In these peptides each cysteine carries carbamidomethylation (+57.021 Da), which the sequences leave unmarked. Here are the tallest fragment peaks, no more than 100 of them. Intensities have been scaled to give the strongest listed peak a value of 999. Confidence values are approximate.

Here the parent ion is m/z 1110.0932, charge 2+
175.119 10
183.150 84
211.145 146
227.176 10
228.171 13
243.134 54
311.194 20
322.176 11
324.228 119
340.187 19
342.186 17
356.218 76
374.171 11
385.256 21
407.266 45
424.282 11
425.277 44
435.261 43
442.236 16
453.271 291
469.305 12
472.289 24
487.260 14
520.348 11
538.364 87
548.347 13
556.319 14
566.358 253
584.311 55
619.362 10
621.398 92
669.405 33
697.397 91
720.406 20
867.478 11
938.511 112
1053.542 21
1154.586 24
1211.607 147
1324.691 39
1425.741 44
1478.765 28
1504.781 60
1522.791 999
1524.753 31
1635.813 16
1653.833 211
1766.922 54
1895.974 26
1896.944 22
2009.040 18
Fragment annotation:
mz,ion
1522.791,y14
453.271,b4
566.358,b5
1653.833,y15
1211.607,y11
211.145,b2
324.228,b3
938.511,y8
697.397,b6
538.364,a5
183.150,a2
356.218,internal LLE
1504.781,y14-H2O
243.134,internal LE
1766.922,y16
1425.741,y13
425.277,a4
435.261,b4-H2O
1324.691,y12
669.405,a6
1895.974,y17
1154.586,y10
472.289,y4
385.256,y3
1053.542,y9
720.406,y6
2009.040,y18
342.186,internal LMP
1635.813,y15-H2O
487.260,internal LELM
548.347,b5-H2O
469.305,internal LLEL
867.478,y7
227.176,internal LL
175.119,y1
619.362,y5
Match: PLLELMPTLGTDAFTFSPIR (confidence 99%)
Modifications: none
Calculated monoisotopic mass: 2218.1708 Da
Precursor error: +0.5 ppm
Cleavages seen: 17 of 19
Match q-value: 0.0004
Protein: Thiazole biosynthetic enzyme (SMACR_06409, A0A8S8ZIK3)
Position in protein: 41-60
Neutral mass: 2218.172 Da

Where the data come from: The sample derives from Sordaria macrospora. The sample: material: mycelium; medium: Sordaria Westergaard's medium with 50 nM biotin and 40 mg/L arginine; time: 4 days growth; treatment: biotin boost 10 µM, 30 min; extract: biotin affinity purification (Strep-Tactin). Protease: trypsin. Instrument used: Q Exactive HF. Multiply charged fragments may be listed at their singly charged m/z, since the data were charge-deconvoluted.